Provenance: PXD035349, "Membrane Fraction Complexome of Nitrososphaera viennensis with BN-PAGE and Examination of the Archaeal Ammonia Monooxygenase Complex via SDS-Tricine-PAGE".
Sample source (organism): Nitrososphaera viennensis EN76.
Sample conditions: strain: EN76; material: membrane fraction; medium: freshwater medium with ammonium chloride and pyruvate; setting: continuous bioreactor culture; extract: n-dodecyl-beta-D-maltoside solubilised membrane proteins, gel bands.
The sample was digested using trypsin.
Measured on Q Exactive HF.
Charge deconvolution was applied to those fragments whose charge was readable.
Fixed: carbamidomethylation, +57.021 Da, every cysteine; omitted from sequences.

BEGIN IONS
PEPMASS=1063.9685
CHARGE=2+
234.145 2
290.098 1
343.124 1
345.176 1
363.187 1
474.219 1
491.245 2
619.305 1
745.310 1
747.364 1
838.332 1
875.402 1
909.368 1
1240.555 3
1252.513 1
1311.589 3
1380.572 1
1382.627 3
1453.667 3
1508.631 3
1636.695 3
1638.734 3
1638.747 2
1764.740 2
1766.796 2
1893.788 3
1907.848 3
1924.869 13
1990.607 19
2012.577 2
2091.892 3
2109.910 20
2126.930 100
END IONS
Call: no reliable match